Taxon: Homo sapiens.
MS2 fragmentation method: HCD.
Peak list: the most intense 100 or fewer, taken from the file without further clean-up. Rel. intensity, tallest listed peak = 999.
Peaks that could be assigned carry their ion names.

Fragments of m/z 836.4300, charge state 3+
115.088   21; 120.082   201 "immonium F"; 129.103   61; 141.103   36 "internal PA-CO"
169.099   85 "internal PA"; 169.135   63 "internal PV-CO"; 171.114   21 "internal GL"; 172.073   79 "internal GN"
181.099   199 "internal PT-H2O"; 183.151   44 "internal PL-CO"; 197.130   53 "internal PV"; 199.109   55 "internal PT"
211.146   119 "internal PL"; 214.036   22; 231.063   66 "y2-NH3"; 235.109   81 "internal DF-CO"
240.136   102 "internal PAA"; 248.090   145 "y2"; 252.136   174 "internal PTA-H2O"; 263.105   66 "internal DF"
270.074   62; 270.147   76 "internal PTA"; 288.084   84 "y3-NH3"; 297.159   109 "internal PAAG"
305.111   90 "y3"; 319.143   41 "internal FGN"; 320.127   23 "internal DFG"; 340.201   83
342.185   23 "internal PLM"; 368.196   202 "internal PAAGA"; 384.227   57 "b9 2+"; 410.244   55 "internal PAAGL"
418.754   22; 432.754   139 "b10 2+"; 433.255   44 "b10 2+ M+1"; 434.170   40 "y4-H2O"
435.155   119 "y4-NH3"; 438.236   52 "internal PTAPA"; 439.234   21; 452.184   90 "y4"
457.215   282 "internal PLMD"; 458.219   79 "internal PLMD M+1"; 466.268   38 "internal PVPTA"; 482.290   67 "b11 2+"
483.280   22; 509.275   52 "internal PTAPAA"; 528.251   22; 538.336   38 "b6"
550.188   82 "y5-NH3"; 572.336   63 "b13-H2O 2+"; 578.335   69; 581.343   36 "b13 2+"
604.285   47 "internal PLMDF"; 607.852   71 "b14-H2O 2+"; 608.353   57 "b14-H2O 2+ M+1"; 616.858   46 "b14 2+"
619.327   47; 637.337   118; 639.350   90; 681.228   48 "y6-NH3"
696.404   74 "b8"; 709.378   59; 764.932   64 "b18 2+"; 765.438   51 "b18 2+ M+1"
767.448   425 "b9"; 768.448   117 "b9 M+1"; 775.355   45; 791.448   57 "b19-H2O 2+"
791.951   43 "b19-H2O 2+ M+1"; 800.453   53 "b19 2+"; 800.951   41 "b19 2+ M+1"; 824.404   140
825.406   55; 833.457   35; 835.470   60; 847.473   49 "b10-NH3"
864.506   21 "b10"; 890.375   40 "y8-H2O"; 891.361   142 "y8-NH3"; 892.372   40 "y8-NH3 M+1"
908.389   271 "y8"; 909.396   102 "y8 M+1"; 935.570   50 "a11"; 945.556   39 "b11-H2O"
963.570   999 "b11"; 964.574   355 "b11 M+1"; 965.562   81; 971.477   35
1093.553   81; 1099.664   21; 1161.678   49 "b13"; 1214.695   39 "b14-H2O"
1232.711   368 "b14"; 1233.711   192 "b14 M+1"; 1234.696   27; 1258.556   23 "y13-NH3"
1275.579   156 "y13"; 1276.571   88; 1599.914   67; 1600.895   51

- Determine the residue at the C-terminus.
  Aspartate, written D.

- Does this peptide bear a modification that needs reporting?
  No, none.

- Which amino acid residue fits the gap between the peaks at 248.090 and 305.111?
  The peaks are 57.021 apart, matching glycine (G) with residue mass 57.021.

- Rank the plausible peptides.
  KPAAGLSAAPVPTAPAAGAPLMDFGND (0.99)

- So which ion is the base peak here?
  The peak at m/z 963.570 is assigned to b11, which represents the first 11 residues (KPAAGLSAAPV), charge 1+.